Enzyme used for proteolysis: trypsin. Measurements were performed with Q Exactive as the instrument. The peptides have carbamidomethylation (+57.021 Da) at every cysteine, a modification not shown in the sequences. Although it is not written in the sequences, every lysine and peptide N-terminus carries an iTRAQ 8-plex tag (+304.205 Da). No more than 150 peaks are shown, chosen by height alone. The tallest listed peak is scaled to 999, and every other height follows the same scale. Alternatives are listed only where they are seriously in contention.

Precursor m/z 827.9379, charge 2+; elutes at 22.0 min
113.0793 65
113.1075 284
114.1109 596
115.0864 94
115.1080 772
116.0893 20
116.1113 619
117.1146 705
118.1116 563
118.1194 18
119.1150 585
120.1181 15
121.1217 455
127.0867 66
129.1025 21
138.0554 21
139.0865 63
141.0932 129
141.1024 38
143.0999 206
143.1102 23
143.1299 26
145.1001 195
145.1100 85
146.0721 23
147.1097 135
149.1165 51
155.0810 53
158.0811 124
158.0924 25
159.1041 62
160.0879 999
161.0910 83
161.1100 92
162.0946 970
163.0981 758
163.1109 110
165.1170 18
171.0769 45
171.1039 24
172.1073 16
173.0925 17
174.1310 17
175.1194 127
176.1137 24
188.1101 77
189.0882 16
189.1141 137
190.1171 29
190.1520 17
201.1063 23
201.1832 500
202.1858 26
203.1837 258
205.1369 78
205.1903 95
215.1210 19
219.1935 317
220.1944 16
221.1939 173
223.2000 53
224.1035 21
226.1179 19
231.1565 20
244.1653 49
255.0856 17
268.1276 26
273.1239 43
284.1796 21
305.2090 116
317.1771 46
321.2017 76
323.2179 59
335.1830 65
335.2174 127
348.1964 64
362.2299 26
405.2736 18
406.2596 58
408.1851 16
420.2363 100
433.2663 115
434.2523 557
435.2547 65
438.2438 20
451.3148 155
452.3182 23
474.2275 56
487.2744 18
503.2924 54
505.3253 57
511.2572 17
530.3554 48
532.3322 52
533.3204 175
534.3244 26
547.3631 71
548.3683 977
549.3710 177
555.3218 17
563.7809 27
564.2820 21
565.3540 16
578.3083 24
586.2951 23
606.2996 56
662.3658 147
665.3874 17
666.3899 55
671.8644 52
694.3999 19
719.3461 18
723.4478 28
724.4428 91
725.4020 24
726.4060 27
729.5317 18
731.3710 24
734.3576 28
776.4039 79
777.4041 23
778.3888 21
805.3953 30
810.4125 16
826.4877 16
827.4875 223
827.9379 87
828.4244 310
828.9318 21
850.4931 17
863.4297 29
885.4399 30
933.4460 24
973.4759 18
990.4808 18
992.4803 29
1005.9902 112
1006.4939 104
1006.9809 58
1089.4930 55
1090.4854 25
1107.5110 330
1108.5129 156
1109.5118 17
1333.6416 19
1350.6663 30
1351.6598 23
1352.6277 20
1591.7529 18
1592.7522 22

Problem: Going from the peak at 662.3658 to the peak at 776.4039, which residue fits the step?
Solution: Gap: 114.0381 | Match: asparagine (N) | Residue mass: 114.0429

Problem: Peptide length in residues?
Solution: 9 residues long.

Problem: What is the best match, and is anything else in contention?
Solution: EVENSEDPK
Posterior probability: 99%
Next best: none in contention

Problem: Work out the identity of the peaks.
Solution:
reporter 113.1075
reporter 114.1109
reporter 115.1080
reporter 116.1113
reporter 117.1146
reporter 118.1116
reporter 118.1194
reporter 119.1150
reporter 120.1181
reporter 121.1217
cleaved tag 305.2090
a1 406.2596
b1 434.2523
b1 iso1 435.2547
y1 451.3148
y1 iso1 452.3182
a2 505.3253
y2-18 530.3554
b2 533.3204
b2 iso1 534.3244
y2 548.3683
y2 iso1 549.3710
b3 662.3658
b4 776.4039
b4 iso1 777.4041
precursor^2+ 827.9379
b5 863.4297
b6 992.4803
b7-18 1089.4930
b7 1107.5110
b7 iso1 1108.5129
b7 iso2 1109.5118